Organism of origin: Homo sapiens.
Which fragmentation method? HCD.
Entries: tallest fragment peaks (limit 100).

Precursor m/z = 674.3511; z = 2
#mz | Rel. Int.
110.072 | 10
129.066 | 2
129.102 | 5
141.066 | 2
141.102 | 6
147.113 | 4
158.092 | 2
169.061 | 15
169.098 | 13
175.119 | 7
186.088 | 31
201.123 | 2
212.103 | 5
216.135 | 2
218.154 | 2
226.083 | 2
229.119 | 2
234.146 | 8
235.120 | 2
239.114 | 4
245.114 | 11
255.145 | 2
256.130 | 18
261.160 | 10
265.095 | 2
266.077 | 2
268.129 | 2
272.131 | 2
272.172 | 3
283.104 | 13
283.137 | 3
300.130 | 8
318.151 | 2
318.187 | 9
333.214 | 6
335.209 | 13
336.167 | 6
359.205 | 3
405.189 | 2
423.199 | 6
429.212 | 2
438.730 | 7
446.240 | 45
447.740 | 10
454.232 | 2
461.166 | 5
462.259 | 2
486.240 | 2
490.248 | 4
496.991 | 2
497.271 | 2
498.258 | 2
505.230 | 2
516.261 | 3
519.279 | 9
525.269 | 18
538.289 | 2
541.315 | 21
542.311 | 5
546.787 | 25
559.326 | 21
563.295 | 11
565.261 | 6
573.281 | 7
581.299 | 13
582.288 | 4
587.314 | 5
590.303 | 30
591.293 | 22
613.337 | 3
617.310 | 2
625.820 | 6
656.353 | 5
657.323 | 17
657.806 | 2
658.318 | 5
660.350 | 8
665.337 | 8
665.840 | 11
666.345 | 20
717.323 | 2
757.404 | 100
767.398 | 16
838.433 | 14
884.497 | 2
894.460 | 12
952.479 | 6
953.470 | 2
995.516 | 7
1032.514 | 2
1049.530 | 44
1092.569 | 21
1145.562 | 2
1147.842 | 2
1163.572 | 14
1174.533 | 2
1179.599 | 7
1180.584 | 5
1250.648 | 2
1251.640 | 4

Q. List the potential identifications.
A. PASPTHPGLMSPR (very high, 99%)

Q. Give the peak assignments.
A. y7 (757.404), y11++ (590.303), y10++ (546.787), b6 (591.293), y10 (1092.569), b3 (256.130), y11-H2O++ (581.299), b2 (169.098), y8 (894.460), a6 (563.295), precursor-NH3++ (665.840), imm(H) (110.072), y8++ (447.740), precursor-H2O++ (665.337), y6 (660.350), y8-H2O++ (438.730), y11 (1179.599), y1 (175.119), b6-H2O (573.281), y9 (995.516), y12++ (625.820), int. PTH (336.167), int. SPTH (423.199), a2 (141.102), y4 (490.248), int. TH (239.114), y2 (272.172), y3 (359.205), y2-NH3 (255.145), b5 (454.232), y1-NH3 (158.092), y9++ (498.258), b10-H2O++ (486.240), int. HP (235.120), y12-NH3++ (617.310), y12 (1250.648)

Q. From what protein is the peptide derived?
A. Forkhead box protein K1 (FOXK1, P85037), residues 418 to 430.

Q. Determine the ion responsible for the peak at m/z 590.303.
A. m/z 590.303, ion y11++, the last 11 residues (SPTHPGLMSPR), charge 2+.

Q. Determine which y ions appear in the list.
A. y1, y2, y3, y4, y6, y7, y8, y9, y10, y11 and y12.